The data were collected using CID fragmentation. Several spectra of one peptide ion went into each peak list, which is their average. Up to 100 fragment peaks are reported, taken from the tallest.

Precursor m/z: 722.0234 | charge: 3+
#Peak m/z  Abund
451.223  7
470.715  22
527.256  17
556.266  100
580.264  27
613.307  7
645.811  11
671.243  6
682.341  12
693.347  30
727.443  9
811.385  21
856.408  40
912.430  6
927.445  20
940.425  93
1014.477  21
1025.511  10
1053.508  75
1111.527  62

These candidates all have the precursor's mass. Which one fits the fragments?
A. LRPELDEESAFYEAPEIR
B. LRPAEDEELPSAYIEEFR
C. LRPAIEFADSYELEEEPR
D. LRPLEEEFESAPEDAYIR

Choose B, LRPAEDEELPSAYIEEFR. Per candidate, the matched b and y ions number 0 for A, 14 for B, 1 for C and 0 for D.

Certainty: 99%
Fragment matches:
556.266	y9^2
940.425	b8
1053.508	b9
1111.527	y9
856.408	y6
693.347	y5
580.264	y4
470.715	b8^2
1014.477	y8
811.385	b7
927.445	y7
527.256	b9^2
682.341	b6
645.811	b12-H2O^2
1025.511	a9
451.223	y3
912.430	a8
671.243	int. PAEDEE